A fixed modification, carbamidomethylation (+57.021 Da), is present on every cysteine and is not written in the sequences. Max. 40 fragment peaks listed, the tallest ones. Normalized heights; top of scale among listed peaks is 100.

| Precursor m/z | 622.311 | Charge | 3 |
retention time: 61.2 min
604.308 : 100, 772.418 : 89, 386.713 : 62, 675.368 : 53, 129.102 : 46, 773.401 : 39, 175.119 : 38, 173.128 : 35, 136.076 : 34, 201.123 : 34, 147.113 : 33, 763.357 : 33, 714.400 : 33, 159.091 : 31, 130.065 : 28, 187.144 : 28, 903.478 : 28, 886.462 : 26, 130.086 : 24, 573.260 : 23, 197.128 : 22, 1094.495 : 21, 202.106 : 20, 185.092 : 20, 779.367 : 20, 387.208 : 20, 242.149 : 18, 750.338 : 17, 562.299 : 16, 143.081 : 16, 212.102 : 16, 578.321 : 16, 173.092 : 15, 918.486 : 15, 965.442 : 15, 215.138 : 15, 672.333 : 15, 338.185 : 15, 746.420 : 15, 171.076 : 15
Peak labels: -
Potential peptides: none found
Precursor neutral mass: 1863.911 Da

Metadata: Species: Mus musculus. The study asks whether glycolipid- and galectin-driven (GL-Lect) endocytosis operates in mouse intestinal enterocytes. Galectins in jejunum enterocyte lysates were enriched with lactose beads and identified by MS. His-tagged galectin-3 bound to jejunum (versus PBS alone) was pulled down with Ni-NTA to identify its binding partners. Recorded for this sample: strain: C57BL/6; material: jejunum enterocytes. The peptides come from proteins digested with trypsin. Ions fragmented via HCD.